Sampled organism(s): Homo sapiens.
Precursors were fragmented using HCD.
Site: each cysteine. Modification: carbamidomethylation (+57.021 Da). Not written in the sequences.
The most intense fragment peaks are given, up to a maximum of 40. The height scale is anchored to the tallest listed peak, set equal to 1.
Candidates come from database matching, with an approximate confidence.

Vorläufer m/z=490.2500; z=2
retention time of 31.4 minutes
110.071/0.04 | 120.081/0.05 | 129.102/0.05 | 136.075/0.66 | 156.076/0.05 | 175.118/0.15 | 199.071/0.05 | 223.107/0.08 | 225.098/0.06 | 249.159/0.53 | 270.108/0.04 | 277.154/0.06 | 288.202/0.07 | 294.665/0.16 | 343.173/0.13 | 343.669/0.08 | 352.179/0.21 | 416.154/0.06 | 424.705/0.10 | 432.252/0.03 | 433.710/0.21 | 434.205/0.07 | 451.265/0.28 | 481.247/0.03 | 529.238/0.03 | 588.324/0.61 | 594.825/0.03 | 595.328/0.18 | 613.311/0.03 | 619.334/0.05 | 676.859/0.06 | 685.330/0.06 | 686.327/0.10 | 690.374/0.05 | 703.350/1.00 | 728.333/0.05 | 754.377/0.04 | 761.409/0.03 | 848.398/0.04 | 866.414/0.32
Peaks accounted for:
175.118 → y1 +R
288.202 → y2 +L
451.265 → y3 +Y
588.324 → y4 +H
294.665 → y4 2+
703.350 → y5 +N[Deamidated]
352.179 → y5 2+
866.414 → y6 +Y
433.710 → y6 2+
277.154 → b2 +LY
529.238 → b4 +N[Deamidated]H
686.327 → y5-NH3
343.669 → y5-NH3 2+
249.159 → a2
481.247 → parent-H2O 2+
416.154 → int YN[Deamidated]H
110.071 → imm. H
136.075 → imm. Y
Best hit: LYN[Deamidated]HYLR (prob. 90%)
Elemental formula: C46H66N12O12
Error: -7.0 ppm
Bond coverage: 6 of 6
Observed mass: 978.485 Da